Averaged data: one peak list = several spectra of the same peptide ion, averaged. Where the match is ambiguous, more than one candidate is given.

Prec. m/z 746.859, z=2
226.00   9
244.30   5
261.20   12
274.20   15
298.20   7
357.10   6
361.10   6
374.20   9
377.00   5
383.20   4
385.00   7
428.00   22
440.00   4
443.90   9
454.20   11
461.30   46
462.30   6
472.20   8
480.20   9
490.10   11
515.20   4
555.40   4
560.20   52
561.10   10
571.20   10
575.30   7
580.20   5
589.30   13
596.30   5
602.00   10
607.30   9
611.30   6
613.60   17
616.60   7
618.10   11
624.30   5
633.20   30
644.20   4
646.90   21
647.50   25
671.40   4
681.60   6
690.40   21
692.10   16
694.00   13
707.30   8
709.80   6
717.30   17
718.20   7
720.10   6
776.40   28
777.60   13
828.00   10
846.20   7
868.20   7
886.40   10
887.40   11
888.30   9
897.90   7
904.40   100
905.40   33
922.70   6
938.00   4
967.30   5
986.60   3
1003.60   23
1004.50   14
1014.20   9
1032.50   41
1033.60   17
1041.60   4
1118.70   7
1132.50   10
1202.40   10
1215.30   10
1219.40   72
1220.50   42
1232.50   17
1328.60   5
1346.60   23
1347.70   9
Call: LC(+57.02)SEVQEWSLNK
Confidence in the match: 99%
Modified residues: carbamidomethylation on C2
Calculated monoisotopic mass: 1491.7028 Da
Share of listed intensity explained: 60%
Fragment matches: 261.20: y_2, 374.20: y_3, 461.30: y_4, 647.50: y_5, 776.40: y_6, 904.40: y_7, 1003.60: y_8, 1132.50: y_9, 1219.40: y_10, 690.40: y_11(2+), 274.20: b_2, 361.10: b_3, 490.10: b_4, 589.30: b_5, 717.30: b_6, 846.20: b_7, 1032.50: b_8, 1232.50: b_10, 1346.60: b_11, 357.10: y_3-NH3, 886.40: y_7-H2O, 887.40: y_7-NH3, 986.60: y_8-NH3, 472.20: b_4-H2O, 571.20: b_5-H2O, 1328.60: b_11-H2O, 718.20: b_6 M+1, 777.60: y_6 M+1, 905.40: y_7 M+1, 1004.50: y_8 M+1, 1033.60: b_8 M+1, 1220.50: y_10 M+1, 1347.70: b_11 M+1

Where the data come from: Origin (species): Schizosaccharomyces pombe. How were the ions fragmented? By CID. Fragment masses are of low resolution, good to about 0.5 m/z.